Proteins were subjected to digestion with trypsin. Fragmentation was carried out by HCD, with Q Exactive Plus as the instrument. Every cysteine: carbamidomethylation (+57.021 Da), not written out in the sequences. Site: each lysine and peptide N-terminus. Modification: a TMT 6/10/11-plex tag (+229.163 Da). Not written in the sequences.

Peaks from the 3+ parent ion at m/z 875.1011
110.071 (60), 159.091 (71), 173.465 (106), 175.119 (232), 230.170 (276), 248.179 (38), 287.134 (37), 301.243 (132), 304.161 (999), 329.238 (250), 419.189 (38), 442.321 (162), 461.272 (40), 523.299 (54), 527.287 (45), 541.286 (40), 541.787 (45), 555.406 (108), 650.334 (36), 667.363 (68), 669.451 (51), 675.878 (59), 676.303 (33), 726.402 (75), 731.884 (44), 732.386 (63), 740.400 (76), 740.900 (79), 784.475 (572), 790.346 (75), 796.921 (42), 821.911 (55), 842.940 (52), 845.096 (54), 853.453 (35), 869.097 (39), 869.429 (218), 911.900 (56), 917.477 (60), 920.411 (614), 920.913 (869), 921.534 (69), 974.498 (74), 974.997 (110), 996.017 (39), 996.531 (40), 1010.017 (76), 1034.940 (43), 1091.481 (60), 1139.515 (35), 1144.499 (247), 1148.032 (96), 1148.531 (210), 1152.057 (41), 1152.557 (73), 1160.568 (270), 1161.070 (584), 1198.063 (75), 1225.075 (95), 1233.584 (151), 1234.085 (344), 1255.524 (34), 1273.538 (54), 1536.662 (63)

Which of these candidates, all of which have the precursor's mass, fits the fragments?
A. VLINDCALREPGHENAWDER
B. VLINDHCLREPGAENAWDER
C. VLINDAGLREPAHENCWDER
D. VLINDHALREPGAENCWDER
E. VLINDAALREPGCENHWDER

Selected: B, VLINDHCLREPGAENAWDER. Matched fragment ions of the b and y series: 19 for A, 25 for B, 15 for C, 17 for D and 15 for E.

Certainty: 99%
Ion assignments:
ion	m/z
y2	304.161
y15²⁺ isotope	920.913
y15²⁺	920.411
b18²⁺ isotope	1161.070
b5	784.475
whole tag	230.170
b18²⁺	1160.568
b1	329.238
y10	1144.499
y1	175.119
precursor-NH3³⁺	869.429
y19²⁺ isotope	1148.531
b2	442.321
a1	301.243
b15²⁺ isotope	974.997
b3	555.406
y19²⁺	1148.032
b10²⁺ isotope	740.900
b16²⁺	1010.017
b10²⁺	740.400
y6	790.346
b15²⁺	974.498
b18-NH3²⁺ isotope	1152.557
imm(W)	159.091
b6	921.534
b9-NH3²⁺	667.363
b10-NH3²⁺ isotope	732.386
imm(H)	110.071
b14²⁺	917.477
y18²⁺	1091.481
b9²⁺	675.878
y15-NH3²⁺	911.900
y11	1273.538
b4	669.451
b7²⁺ isotope	541.787
b10-NH3²⁺	731.884
y17²⁺	1034.940
b18-NH3²⁺	1152.057
b6²⁺	461.272
b7²⁺	541.286
precursor-H2O³⁺	869.097
y3	419.189
y2-NH3	287.134
y19-NH3²⁺	1139.515
y11-H2O	1255.524
y5	676.303